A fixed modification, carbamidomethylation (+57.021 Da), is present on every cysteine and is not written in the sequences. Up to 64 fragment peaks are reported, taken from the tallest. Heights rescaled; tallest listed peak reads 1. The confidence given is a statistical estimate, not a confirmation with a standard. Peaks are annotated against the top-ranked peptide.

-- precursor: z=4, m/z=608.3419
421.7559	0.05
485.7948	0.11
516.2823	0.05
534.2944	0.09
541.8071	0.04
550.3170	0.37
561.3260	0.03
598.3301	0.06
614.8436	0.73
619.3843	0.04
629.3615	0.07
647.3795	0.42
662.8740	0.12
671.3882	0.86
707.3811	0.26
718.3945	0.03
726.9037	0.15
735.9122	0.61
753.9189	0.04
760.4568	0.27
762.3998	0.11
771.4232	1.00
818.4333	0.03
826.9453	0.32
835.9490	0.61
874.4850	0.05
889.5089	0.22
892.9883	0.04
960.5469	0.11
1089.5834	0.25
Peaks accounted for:
485.79 y8^2+
550.32 y9^2+
614.84 y10^2+
671.39 y11^2+
735.91 y12^2+
771.42 y13^2+
835.95 y14^2+
534.29 b4
647.38 b5
760.46 b6
889.51 b7
960.55 b8
1089.58 b9
541.81 y9-NH3^2+
662.87 y11-NH3^2+
726.90 y12-H2O^2+
826.95 y14-H2O^2+
516.28 b4-H2O
629.36 b5-H2O
619.38 a5
Putative peptide: KYIELLEAEIEELNRQVGRK 90%
Formula: C107H180N30O34 | Precursor mass error: +4.4 ppm | Cleavages seen: 9 of 19 | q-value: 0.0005 | Order not fixed by the main ion series: K1-E4, L13-K20

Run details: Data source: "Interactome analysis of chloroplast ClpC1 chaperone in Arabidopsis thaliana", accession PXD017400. Organism of origin: Arabidopsis thaliana. Strep-Tactin XT affinity purification, SDS-PAGE, 6 gel slices per lane, in-gel trypsin digestion, nanoLC C18 100 min gradient, Q Exactive data-dependent MS/MS. Recorded for this sample: material: rosette leaf, StrepTactin affinity eluate. Digested with trypsin. Instrument = Q Exactive.